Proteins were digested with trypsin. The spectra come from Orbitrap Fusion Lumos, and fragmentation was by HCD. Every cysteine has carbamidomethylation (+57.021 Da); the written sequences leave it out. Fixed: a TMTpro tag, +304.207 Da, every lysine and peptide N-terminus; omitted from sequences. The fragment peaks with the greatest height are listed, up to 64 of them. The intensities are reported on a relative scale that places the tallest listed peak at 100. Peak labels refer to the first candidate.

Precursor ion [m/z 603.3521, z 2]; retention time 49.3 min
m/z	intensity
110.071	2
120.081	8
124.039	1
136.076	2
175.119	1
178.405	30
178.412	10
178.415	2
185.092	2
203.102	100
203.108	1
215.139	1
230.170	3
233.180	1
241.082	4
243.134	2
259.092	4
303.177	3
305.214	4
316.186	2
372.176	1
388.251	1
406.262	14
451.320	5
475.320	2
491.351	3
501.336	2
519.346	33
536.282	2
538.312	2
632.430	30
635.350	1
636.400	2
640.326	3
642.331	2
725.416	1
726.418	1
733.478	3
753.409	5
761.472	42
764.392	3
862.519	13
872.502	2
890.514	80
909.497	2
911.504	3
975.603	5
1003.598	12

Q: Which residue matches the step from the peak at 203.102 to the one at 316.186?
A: The residue mass of leucine or isoleucine (L/I) is 113.084, which matches the gap of 113.084.

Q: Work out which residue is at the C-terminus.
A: It is serine (S).

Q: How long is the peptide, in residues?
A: 8 residues in total.

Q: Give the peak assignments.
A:
mz,ion
203.10,y2
316.19,y3
406.26,b1
519.35,b2
632.43,b3
761.47,b4
890.51,b5
1003.60,b6
185.09,y2-H2O
501.34,b2-H2O
872.50,b5-H2O
491.35,a2
733.48,a4
862.52,a5
975.60,a6
215.14,internal IE-CO
241.08,internal EE-H2O
243.13,internal IE
259.09,internal EE
372.18,internal IEE
305.21,whole tag

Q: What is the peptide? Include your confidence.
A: TLIEELPS - 99%

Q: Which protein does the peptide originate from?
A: Zinc finger HIT domain-containing protein 2 (ZNHIT2, Q9UHR6), residues 396 to 403.

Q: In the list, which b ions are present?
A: b1, b2, b3, b4, b5 and b6.